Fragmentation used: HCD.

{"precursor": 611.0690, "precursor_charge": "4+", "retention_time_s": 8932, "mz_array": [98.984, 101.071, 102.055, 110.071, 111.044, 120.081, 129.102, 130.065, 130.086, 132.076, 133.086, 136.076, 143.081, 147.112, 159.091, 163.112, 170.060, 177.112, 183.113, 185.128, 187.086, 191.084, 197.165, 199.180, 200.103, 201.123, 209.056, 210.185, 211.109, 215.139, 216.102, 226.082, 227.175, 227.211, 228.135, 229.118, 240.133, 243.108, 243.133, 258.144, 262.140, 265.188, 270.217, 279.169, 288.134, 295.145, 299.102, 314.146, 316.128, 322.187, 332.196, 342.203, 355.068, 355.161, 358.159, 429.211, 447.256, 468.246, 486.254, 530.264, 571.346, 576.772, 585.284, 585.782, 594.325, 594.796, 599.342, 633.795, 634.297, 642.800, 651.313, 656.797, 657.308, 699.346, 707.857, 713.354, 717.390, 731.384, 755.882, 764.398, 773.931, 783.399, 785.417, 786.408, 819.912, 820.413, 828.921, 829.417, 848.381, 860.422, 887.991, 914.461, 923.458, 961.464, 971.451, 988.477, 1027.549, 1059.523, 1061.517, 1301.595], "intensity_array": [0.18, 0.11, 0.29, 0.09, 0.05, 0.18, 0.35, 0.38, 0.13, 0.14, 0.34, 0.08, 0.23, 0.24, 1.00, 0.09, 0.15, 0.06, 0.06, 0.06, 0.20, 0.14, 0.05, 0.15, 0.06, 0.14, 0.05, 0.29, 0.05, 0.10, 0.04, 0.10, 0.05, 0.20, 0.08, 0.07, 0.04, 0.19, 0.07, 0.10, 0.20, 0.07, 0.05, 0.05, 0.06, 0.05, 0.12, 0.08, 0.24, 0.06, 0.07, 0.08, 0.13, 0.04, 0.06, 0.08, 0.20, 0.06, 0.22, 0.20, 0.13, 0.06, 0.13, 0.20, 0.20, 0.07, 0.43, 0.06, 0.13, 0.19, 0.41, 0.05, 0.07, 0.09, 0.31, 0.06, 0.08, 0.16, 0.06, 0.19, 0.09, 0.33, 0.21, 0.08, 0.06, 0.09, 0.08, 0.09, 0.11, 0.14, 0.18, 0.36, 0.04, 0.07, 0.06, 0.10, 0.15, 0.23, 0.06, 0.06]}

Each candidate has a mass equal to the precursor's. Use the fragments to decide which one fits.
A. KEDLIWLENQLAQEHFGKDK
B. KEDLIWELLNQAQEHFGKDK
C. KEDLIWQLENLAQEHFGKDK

Final answer: B, KEDLIWELLNQAQEHFGKDK. Ion matches (b and y): 17 for A, 20 for B and 15 for C.

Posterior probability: 0.99
Interpreted peaks:
m/z 101.071: immonium Q
m/z 102.055: immonium E
m/z 110.071: immonium H
m/z 120.081: immonium F
m/z 129.102: y1-18
m/z 130.086: y1-17
m/z 147.112: y1
m/z 159.091: immonium W
m/z 187.086: b3^2+
m/z 199.180: internal LI-28
m/z 200.103: internal QA
m/z 201.123: internal DL-28
m/z 215.139: internal EL-28
m/z 227.175: internal LI
m/z 228.135: internal LN
m/z 229.118: internal DL
m/z 240.133: b2-18
m/z 243.108: internal NQ
m/z 243.133: internal EL
m/z 258.144: b2
m/z 262.140: y2
m/z 288.134: internal WE-28
m/z 314.146: internal NQA
m/z 316.128: internal WE
m/z 342.203: internal DLI
m/z 355.161: b3-18
m/z 358.159: internal EDL
m/z 429.211: internal IWE
m/z 447.256: y4
m/z 468.246: b4-18
m/z 486.254: b4
m/z 530.264: y9^2+
m/z 571.346: a5
m/z 585.284: y10-18^2+
m/z 585.782: y10-17^2+
m/z 594.325: y5
m/z 599.342: b5
m/z 642.800: y11-17^2+
m/z 651.313: y11^2+
m/z 699.346: y12-17^2+
m/z 707.857: y12^2+
m/z 731.384: y6
m/z 755.882: y13-17^2+
m/z 764.398: y13^2+
m/z 785.417: b6
m/z 819.912: y14-18^2+
m/z 820.413: y14-17^2+
m/z 828.921: y14^2+
m/z 829.417: y14^2+ isotope
m/z 860.422: y7
m/z 914.461: b7
m/z 971.451: y8-17
m/z 988.477: y8
m/z 1027.549: b8
m/z 1059.523: y9